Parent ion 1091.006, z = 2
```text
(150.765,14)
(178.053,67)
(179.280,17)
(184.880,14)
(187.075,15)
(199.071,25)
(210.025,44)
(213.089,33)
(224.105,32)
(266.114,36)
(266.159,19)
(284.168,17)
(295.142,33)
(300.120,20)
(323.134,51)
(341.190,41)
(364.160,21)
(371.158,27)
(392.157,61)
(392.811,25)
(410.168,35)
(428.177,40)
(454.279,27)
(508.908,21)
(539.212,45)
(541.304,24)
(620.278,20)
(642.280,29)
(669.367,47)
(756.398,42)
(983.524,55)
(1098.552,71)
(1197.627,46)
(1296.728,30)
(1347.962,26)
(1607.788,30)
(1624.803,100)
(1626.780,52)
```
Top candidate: EGPGSEPDSQVDGGLSGASLGEK(+8) (confidence 99%)
Mods: a heavy SILAC label on K23 | Calculated mass: 2179.9960 Da | Bond coverage: 11 of 22 | Source protein: Protein PRRC2B (PRRC2B, Q5JSZ5) | Position in protein: 1391-1413 | Species: Homo sapiens
Peak assignments:
int(PD)	213.089
b(3)-H2O	266.114
y(2)-H2O	266.159
y(2)	284.168
int(PDS)	300.120
b(4)-H2O	323.134
y(3)	341.190
int(PGSE)	371.158
b(5)-H2O	410.168
b(5)	428.177
y(4)	454.279
b(6)-H2O	539.212
y(5)	541.304
y(7)	669.367
y(8)	756.398
y(11)	983.524
y(12)	1098.552
y(13)	1197.627
y(17)-NH3	1607.788
y(17)	1624.803

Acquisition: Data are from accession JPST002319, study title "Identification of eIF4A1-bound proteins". The specimen is from Homo sapiens. Recorded for this sample: strain: HEK293; material: cells; extract: streptavidin pulldown; silac mix: light naive cells vs heavy SBP-tagged eIF4A1-expressing cells. Proteins were digested with trypsin. The instrument used was Q Exactive.